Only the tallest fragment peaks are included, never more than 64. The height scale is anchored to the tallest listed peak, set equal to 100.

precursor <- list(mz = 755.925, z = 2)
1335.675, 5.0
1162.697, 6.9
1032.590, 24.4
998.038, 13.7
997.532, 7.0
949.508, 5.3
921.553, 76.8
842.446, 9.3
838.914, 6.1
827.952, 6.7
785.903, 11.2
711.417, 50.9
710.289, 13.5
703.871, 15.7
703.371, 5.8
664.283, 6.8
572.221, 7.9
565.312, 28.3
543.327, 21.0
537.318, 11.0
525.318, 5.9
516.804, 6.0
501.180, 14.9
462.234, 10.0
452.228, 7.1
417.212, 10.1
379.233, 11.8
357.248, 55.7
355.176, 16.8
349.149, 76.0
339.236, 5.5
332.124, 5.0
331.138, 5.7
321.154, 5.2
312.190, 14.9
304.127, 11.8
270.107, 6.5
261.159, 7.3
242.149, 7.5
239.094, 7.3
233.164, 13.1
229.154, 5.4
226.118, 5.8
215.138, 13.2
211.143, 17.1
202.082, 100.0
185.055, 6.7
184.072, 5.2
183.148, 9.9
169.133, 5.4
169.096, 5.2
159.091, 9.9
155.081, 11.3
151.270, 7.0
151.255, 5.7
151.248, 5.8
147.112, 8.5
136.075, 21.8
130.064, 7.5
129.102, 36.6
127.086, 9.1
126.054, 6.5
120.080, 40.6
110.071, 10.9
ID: SNFLQPLPAWPIK, almost certain
Theoretical neutral mass: 1509.8344 Da
Explained intensity: 69%
Backbone bonds with an ion: 8 of 12
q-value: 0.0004
Protein: Lysosomal Pro-X carboxypeptidase (PRCP, P42785)
Position in protein: 295-307
Precursor neutral mass: 1509.835 Da
Stretches of unproven order: S1-N2, P6-L7, P8-A9, P11-I12
Peak annotations:
1335.675, 5.0 [unassigned]
1162.697, 6.9 [y10]
1032.590, 24.4 [y9-NH3]
998.038, 13.7 [unassigned]
997.532, 7.0 [unassigned]
949.508, 5.3 [unassigned]
921.553, 76.8 [y8]
842.446, 9.3 [unassigned]
838.914, 6.1 [unassigned]
827.952, 6.7 [unassigned]
785.903, 11.2 [unassigned]
711.417, 50.9 [y6]
710.289, 13.5 [unassigned]
703.871, 15.7 [unassigned]
703.371, 5.8 [unassigned]
664.283, 6.8 [unassigned]
572.221, 7.9 [unassigned]
565.312, 28.3 [int PLPAW]
543.327, 21.0 [y4]
537.318, 11.0 [unassigned]
525.318, 5.9 [y4-H2O]
516.804, 6.0 [unassigned]
501.180, 14.9 [unassigned]
462.234, 10.0 [b4]
452.228, 7.1 [int PAWP]
417.212, 10.1 [unassigned]
379.233, 11.8 [int PLPA]
357.248, 55.7 [y3]
355.176, 16.8 [int PAW]
349.149, 76.0 [b3]
339.236, 5.5 [y3-H2O]
332.124, 5.0 [b3-NH3]
331.138, 5.7 [b3-H2O]
321.154, 5.2 [a3]
312.190, 14.9 [unassigned]
304.127, 11.8 [unassigned]
270.107, 6.5 [unassigned]
261.159, 7.3 [int FL]
242.149, 7.5 [int LQ]
239.094, 7.3 [unassigned]
233.164, 13.1 [int FL-CO]
229.154, 5.4 [unassigned]
226.118, 5.8 [int QP]
215.138, 13.2 [unassigned]
211.143, 17.1 [int PL]
202.082, 100.0 [b2]
185.055, 6.7 [b2-NH3]
184.072, 5.2 [b2-H2O]
183.148, 9.9 [int PL-CO]
169.133, 5.4 [unassigned]
169.096, 5.2 [int PA]
159.091, 9.9 [Imm-W]
155.081, 11.3 [unassigned]
151.270, 7.0 [unassigned]
151.255, 5.7 [unassigned]
151.248, 5.8 [unassigned]
147.112, 8.5 [y1]
136.075, 21.8 [unassigned]
130.064, 7.5 [unassigned]
129.102, 36.6 [y1-H2O]
127.086, 9.1 [unassigned]
126.054, 6.5 [unassigned]
120.080, 40.6 [Imm-F]
110.071, 10.9 [unassigned]

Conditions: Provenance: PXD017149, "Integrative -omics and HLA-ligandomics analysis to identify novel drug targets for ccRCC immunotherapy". The material is from Homo sapiens. Protease treatment was omitted before the peptides were measured. Acquired on LTQ Orbitrap with HCD.